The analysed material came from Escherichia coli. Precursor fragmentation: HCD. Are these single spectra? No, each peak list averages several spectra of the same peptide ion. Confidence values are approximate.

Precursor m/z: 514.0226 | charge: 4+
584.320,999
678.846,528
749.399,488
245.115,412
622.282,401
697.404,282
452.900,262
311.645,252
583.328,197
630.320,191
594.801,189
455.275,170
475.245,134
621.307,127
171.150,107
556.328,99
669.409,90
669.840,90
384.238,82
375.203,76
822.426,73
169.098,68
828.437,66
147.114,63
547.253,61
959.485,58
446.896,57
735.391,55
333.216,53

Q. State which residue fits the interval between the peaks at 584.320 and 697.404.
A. The separation is 113.084, consistent with leucine or isoleucine (L/I) at residue mass 113.084.

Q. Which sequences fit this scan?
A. RNLAELPASAAHSHQHSVK, probability 99%

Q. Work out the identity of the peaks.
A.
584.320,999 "b5"
678.846,528 "y13²⁺"
749.399,488 "?"
245.115,412 "?"
622.282,401 "?"
697.404,282 "b6"
452.900,262 "y13³⁺"
311.645,252 "?"
583.328,197 "?"
630.320,191 "y12²⁺"
594.801,189 "y11²⁺"
455.275,170 "b4"
475.245,134 "?"
621.307,127 "?"
171.150,107 "?"
556.328,99 "a5"
669.409,90 "a6"
669.840,90 "y13-H2O²⁺"
384.238,82 "b3"
375.203,76 "?"
822.426,73 "y7"
169.098,68 "internal PA"
828.437,66 "?"
147.114,63 "y1"
547.253,61 "?"
959.485,58 "y8"
446.896,57 "?"
735.391,55 "y6"
333.216,53 "y3"

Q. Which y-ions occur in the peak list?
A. y1, y3, y6, y7, y8, y11, y12 and y13.

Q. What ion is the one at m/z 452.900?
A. m/z 452.900 is y13³⁺: the last 13 residues (PASAAHSHQHSVK), charge 3+.

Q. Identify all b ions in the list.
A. b3, b4, b5 and b6.